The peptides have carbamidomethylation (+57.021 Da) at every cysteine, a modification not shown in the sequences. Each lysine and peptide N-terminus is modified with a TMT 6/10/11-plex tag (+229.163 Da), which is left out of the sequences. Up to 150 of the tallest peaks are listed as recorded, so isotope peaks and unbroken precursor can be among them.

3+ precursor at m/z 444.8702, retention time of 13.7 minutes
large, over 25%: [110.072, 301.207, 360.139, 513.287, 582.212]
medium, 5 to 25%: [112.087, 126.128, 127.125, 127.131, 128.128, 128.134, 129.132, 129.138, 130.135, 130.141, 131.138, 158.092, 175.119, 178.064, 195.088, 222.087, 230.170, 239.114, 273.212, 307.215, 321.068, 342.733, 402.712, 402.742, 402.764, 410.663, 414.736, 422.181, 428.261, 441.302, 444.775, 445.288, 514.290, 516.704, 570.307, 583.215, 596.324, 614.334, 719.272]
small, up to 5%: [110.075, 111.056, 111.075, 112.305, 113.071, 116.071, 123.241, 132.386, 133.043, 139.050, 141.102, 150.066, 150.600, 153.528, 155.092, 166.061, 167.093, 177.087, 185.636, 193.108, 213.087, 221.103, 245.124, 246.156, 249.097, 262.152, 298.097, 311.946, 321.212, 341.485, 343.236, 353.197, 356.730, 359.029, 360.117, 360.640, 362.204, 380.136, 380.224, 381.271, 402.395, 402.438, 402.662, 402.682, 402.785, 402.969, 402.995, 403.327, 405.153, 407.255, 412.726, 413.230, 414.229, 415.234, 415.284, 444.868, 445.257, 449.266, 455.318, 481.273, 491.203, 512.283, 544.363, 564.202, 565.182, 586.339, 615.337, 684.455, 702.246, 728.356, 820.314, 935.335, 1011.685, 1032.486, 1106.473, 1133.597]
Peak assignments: imm. H at 110.072; imm. H iso1 at 111.075; imm. R-NH3 at 112.087; reporter at 126.128; reporter at 127.125; reporter at 127.131; reporter at 128.128; reporter at 128.134; reporter at 129.132; reporter at 129.138; reporter at 130.135; reporter at 130.141; reporter at 131.138; imm. C(cam) at 133.043; y1-NH3+ at 158.092; y1+ at 175.119; PD internal at 213.087; TH-H2O internal at 221.103; intact tag at 230.170; TH internal at 239.114; y2-NH3+ at 245.124; y2+ at 262.152; a1+ at 273.212; HC internal at 298.097; b1+ at 301.207; CC internal at 321.068; y5++ at 360.139; y5++ iso1 at 360.640; y3-NH3+ at 405.153; y6++ at 410.663; y3+ at 422.181; precursor+++ at 444.868; b3+ at 513.287; b3+ iso1 at 514.290; y8++ at 516.704; y4-H2O+ at 564.202; y4-NH3+ at 565.182; y4+ at 582.212; y4+ iso1 at 583.215; a4+ at 586.339; b4-H2O+ at 596.324; b4+ at 614.334; b4+ iso1 at 615.337; y5-NH3+ at 702.246; y5+ at 719.272; y6+ at 820.314
First choice: APDTHCCSR (0.99)
Modifications: only the fixed ones
Intensity explained: 75%
Bonds covered: 7 of 8
Observed mass: 1331.589 Da
Order not shown by the fragments: P2-D3

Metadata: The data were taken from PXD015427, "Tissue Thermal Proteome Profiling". The analysed material came from Rattus norvegicus. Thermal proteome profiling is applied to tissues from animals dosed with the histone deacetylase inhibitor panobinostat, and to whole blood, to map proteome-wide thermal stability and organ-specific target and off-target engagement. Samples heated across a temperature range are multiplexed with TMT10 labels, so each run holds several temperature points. The proteins underwent trypsin digestion. Fragmentation: HCD; instrument: Q Exactive.